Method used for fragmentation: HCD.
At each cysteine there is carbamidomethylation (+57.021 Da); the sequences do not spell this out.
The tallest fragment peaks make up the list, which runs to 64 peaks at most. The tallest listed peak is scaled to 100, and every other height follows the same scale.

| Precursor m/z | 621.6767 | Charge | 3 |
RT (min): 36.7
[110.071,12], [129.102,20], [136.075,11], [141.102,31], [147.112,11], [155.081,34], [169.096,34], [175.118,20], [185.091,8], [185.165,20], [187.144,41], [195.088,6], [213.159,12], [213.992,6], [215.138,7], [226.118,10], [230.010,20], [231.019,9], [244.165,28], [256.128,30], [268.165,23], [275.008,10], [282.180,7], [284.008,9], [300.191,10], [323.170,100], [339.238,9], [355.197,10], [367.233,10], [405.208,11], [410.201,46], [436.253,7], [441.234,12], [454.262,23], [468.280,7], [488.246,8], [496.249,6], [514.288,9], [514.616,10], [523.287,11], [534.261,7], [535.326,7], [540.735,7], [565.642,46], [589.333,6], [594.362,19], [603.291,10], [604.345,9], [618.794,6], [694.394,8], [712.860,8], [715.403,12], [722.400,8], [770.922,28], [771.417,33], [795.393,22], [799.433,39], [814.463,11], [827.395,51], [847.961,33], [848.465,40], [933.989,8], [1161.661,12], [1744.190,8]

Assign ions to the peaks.
147.11 [y1 +K]; 244.17 [y2 +P]; 814.46 [y7]; 1161.66 [y10 +PHL]; 722.40 [y13²⁺ +GPQ]; 770.92 [y14²⁺ +P]; 799.43 [y15²⁺ +G]; 847.96 [y16²⁺ +P]; 565.64 [y16³⁺]; 169.10 [b2 +PA]; 323.17 [b4 +PG]; 129.10 [y1-H2O]; 355.20 [y3-NH3]; 141.10 [a2]; 226.12 [internal APG]; 534.26 [internal PGPGPQ]; 110.07 [Imm-H]; 771.42 [y14²⁺ iso1]; 848.47 [y16²⁺ iso1]

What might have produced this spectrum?
PAPGPGPQPHLVITEQPK (firm, 99%)